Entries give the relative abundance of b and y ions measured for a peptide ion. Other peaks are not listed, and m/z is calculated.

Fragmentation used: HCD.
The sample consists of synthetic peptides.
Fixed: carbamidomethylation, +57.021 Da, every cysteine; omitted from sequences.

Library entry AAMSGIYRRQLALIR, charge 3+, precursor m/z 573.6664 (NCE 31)
143.08: 32 "b2"
175.12: 100 "y1"
274.12: 10 "b3"
288.20: 6 "y2"
361.15: 10 "b4"
435.29: 13 "y7^2+"
472.32: 10 "y4"
503.77: 26 "b9^2+"
567.80: 10 "b10^2+"
585.41: 13 "y5"
594.87: 10 "y9^2+"
624.34: 6 "b11^2+"
679.92: 19 "y11^2+"
713.47: 26 "y6"
716.40: 42 "b13^2+"
723.44: 35 "y12^2+"
772.94: 74 "b14^2+"
788.96: 29 "y13^2+"
824.48: 6 "y14^2+"

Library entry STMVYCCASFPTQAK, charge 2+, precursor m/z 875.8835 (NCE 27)
147.11: 9 "y1"
218.15: 12 "y2"
320.13: 49 "b3"
419.20: 41 "b4"
544.31: 100 "y5"
582.26: 15 "b5"
585.26: 12 "y10^2+"
666.79: 11 "y11^2+"
691.38: 18 "y6"
778.41: 32 "y7"
849.45: 20 "y8"
1009.48: 51 "y9"
1169.51: 76 "y10"
1332.57: 97 "y11"
1431.64: 14 "y12"

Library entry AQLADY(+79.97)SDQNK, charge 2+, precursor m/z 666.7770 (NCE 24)
147.11: 2 "y1"
200.10: 98 "b2"
261.16: 4 "y2"
313.19: 45 "b3"
384.22: 12 "b4"
389.21: 4 "y3"
475.17: 2 "y7^2+"
499.25: 4 "b5"
504.24: 3 "y4"
510.69: 5 "y8^2+"
567.23: 40 "y9^2+"
591.27: 10 "y5"
631.26: 7 "y10^2+"
742.28: 2 "b6"
834.30: 14 "y6"
944.34: 2 "b8"
949.33: 48 "y7"
1020.37: 100 "y8"
1072.40: 1 "b9"
1133.45: 86 "y9"
1186.44: 2 "b10"

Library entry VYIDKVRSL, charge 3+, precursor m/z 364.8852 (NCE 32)
132.10: 2 "y1"
219.13: 1 "y2"
263.14: 2 "b2"
301.70: 6 "y5^2+"
359.22: 15 "y6^2+"
375.24: 12 "y3"
415.76: 9 "y7^2+"
474.30: 30 "y4"
497.29: 5 "y8^2+"
602.40: 48 "y5"
717.43: 100 "y6"
830.51: 13 "y7"

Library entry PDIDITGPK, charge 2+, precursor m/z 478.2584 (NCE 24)
213.09: 61 "b2"
244.17: 4 "y2"
301.19: 8 "y3"
326.17: 11 "b3"
402.23: 10 "y4"
441.20: 11 "b4"
515.32: 15 "y5"
554.28: 2 "b5"
630.35: 41 "y6"
743.43: 81 "y7"
858.46: 100 "y8"

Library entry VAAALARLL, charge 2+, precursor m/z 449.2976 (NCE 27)
132.10: 6 "y1"
171.11: 49 "b2"
242.15: 24 "b3"
245.19: 2 "y2"
293.21: 4 "y5^2+"
313.19: 8 "b4"
327.21: 6 "b7^2+"
328.73: 3 "y6^2+"
364.24: 3 "y7^2+"
401.29: 4 "y3"
426.27: 2 "b5"
472.32: 33 "y4"
585.41: 49 "y5"
653.41: 3 "b7"
656.45: 45 "y6"
727.48: 100 "y7"
766.49: 2 "b8"
798.52: 35 "y8"

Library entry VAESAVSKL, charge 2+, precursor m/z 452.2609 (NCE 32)
132.10: 20 "y1"
171.11: 100 "b2"
260.20: 82 "y2"
300.16: 7 "b3"
347.23: 17 "y3"
387.19: 8 "b4"
446.30: 6 "y4"
517.33: 8 "y5"
604.37: 9 "y6"
733.41: 21 "y7"
804.45: 19 "y8"

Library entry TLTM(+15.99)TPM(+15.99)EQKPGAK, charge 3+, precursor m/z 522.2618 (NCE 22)
215.14: 19 "b2"
316.19: 2 "b3"
372.22: 1 "y4"
501.26: 7 "y9^2+"
551.78: 6 "y10^2+"
625.30: 11 "y11^2+"
675.82: 100 "y12^2+"
732.37: 1 "y13^2+"

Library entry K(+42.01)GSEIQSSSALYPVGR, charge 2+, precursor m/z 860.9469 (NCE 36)
175.12: 14 "y1"
228.13: 41 "b2"
232.14: 11 "y2"
315.17: 35 "b3"
331.21: 4 "y3"
428.26: 100 "y4"
444.21: 22 "b4"
557.29: 6 "b5"
591.32: 36 "y5"
685.35: 3 "b6"
704.41: 13 "y6"
775.45: 12 "y7"
862.48: 18 "y8"
949.51: 31 "y9"
1036.54: 73 "y10"
1164.60: 73 "y11"
1277.68: 31 "y12"
1406.73: 7 "y13"
1493.76: 7 "y14"
1550.78: 7 "y15"